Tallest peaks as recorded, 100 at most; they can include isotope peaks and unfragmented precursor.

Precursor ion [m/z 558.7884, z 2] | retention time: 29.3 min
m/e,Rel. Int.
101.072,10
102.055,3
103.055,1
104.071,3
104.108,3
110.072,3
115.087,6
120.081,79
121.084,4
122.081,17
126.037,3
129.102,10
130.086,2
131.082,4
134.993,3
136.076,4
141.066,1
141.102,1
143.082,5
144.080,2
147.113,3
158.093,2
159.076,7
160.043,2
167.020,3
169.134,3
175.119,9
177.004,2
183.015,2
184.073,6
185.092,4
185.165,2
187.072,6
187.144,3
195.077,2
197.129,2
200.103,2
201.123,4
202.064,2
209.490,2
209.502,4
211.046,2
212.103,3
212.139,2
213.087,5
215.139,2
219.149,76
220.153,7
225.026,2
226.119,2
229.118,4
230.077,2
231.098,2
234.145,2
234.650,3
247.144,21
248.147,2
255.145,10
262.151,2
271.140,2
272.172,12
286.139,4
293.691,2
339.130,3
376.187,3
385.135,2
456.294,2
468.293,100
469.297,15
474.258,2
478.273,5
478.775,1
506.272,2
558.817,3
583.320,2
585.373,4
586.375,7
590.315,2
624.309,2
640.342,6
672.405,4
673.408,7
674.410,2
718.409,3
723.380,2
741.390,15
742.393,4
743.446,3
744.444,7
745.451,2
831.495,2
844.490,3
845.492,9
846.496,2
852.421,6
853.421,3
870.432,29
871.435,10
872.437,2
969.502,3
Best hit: FVETGDPVPR
How sure: 99%
Could also be: -
Monoisotopic mass: 1115.5611 Da
Bonds covered: 8 of 9
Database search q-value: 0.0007
Order not shown by the fragments: P7-V8
Peak labels: 102.055 -> imm(E), 120.081 -> imm(F), 121.084 -> imm(F) 13C, 131.082 -> internal-TG-CO, 141.066 -> internal-TG-H2O, 158.093 -> y1-NH3, 159.076 -> internal-TG, 169.134 -> internal-PV-CO, 175.119 -> y1, 185.092 -> internal-DP-CO, 197.129 -> internal-PV, 201.123 -> internal-VE-CO, 213.087 -> internal-DP, 219.149 -> a2, 220.153 -> a2 13C, 229.118 -> internal-VE, 231.098 -> internal-ET, 247.144 -> b2, 248.147 -> b2 13C, 255.145 -> y2-NH3, 272.172 -> y2, 376.187 -> b3, 468.293 -> y4, 469.297 -> y4 13C, 583.320 -> y5, 640.342 -> y6, 723.380 -> y7-H2O, 741.390 -> y7, 742.393 -> y7 13C, 852.421 -> y8-H2O, 853.421 -> y8-H2O 13C, 870.432 -> y8, 871.435 -> y8 13C, 872.437 -> y8 13C2, 969.502 -> y9
Probable second peptide in the scan: AAQTASPLLSR (2+, m/z 557.82): 143.082 -> b2, 262.151 -> y2, 271.140 -> b3, 585.373 -> y5, 672.405 -> y6, 743.446 -> y7, 844.490 -> y8

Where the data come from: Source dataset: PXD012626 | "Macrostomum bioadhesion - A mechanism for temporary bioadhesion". Taxonomy: Macrostomum lignano. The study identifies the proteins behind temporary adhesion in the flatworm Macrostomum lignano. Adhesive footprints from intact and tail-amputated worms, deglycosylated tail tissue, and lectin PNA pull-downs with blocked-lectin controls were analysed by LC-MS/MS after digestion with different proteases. The digestion used trypsin. Spectra from Q Exactive, fragmentation method HCD.